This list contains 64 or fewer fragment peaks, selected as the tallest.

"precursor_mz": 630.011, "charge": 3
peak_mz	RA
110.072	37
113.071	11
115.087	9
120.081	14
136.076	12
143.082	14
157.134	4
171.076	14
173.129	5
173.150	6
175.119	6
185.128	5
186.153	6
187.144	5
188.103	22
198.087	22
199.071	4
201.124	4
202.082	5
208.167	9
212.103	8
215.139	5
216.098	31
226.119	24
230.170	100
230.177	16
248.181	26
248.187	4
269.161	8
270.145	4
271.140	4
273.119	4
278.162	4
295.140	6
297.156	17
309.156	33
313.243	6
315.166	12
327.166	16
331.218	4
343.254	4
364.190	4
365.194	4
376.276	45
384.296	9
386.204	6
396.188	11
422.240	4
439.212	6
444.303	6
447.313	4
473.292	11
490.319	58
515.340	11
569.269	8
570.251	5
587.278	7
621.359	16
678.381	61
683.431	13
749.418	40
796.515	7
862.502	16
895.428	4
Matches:
- NTVANSPQTLLAGMNK[+229.1629]	almost certain
PTMs: a TMT 6/10/11-plex tag on K16
Formula: C77[13C]4H139N22[15N]O26S
Monoisotopic mass: 1887.0087 Da
Bond coverage: 10 of 15
Organism: Homo sapiens
Stretches of unproven order: N1-T2, N5-S6, P7-L10
Matched peaks:
- internal-LA-28, 157.134
- internal-TV-28, 173.129
- internal-LA, 185.128
- internal-TL-28, 187.144
- a2, 188.103
- b2-18, 198.087
- b2-17, 199.071
- internal-TV, 201.124
- internal-NS, 202.082
- internal-TL, 215.139
- b2, 216.098
- internal-PQ, 226.119
- tag ion, 230.170
- internal-ANS, 273.119
- b3-18, 297.156
- internal-PQT-18, 309.156
- b3, 315.166
- internal-PQT, 327.166
- y1, 376.276
- b4, 386.204
- y2-17, 473.292
- y2, 490.319
- b6-18, 569.269
- b6-17, 570.251
- b6, 587.278
- y3, 621.359
- y4, 678.381
- y5, 749.418
- y6, 862.502
- b9-18, 895.428

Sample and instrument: The sample was obtained from Homo sapiens. The sample: run type: fraction series; material: cells; fraction: 5. Cleavage enzyme: trypsin. Data were collected with HCD fragmentation on Q Exactive HF.